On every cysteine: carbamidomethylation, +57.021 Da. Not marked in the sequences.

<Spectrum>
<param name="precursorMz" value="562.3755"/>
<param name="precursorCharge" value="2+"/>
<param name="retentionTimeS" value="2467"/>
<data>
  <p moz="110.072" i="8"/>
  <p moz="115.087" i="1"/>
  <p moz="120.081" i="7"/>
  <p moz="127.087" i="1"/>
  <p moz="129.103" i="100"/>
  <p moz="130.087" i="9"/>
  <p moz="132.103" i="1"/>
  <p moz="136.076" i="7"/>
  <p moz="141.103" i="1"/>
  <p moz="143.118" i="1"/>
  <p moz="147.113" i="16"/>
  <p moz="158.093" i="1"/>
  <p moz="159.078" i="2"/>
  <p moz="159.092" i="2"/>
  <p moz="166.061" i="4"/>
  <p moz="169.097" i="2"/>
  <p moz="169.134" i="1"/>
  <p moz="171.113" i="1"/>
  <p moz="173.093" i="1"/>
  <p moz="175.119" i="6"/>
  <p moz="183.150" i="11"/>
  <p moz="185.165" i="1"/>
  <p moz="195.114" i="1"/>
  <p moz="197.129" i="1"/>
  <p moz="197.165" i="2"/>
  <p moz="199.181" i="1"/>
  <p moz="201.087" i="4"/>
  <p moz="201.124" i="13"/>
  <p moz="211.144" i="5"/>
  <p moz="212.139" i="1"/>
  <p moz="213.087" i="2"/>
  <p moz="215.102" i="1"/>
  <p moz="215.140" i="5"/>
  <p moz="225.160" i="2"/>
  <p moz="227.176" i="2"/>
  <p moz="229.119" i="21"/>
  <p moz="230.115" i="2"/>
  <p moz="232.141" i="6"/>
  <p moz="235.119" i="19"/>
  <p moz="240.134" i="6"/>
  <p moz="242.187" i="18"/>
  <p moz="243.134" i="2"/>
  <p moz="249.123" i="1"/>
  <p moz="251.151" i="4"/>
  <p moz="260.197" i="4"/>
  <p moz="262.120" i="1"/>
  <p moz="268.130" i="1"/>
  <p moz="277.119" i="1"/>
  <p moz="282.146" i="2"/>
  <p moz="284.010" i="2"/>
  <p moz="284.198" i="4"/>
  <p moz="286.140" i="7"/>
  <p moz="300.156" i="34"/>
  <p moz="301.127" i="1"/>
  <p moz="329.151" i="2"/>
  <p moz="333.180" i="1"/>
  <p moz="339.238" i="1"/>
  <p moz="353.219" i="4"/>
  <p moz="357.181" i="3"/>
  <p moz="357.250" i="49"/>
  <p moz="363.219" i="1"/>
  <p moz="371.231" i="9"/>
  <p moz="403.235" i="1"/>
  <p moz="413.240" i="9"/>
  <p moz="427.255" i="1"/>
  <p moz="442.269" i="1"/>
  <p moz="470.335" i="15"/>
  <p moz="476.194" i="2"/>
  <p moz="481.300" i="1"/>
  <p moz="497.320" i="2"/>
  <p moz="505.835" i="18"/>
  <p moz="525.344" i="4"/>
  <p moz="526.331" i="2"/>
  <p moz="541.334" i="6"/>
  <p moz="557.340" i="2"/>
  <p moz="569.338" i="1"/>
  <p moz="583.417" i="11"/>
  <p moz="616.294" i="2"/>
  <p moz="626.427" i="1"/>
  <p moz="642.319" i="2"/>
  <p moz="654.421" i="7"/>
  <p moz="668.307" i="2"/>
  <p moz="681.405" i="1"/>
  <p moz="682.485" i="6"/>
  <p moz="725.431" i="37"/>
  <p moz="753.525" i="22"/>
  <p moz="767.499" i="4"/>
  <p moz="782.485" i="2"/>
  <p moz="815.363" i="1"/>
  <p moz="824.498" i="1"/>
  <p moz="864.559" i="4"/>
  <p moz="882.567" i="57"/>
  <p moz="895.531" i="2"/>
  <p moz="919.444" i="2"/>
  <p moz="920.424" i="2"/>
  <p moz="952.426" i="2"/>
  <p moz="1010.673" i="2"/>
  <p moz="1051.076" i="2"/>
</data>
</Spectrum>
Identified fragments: 147.113 [y(1) +K], 260.197 [y(2) +I], 357.250 [y(3) +P], 470.335 [y(4) +L], 583.417 [y(5) +I], 682.485 [y(6) +V], 753.525 [y(7) +A], 882.567 [y(8) +E], 1010.673 [y(9) +K], 505.835 [y(9)(2+)], 242.187 [b(2) +LK], 371.231 [b(3) +E], 442.269 [b(4) +A], 541.334 [b(5) +V], 654.421 [b(6) +I], 767.499 [b(7) +L], 864.559 [b(8) +P], 129.103 [y(1)-H2O], 130.087 [y(1)-NH3], 339.238 [y(3)-H2O], 497.320 [y(9)-NH3(2+)], 225.160 [b(2)-NH3], 353.219 [b(3)-H2O], 626.427 [a(6)], 282.146 [internal EAV-H2O], 284.198 [internal AVI], 300.156 [internal EAV], 413.240 [internal EAVI]
Potential peptides:
#1 LKEAVILPIK - 0.99
PTMs: none; Theoretical neutral mass: 1122.7376 Da; Measured neutral mass: 1122.736 Da; Order not fixed by the main ion series: none

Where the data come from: The sample material stems from Homo sapiens. The peptide ions were fragmented by HCD.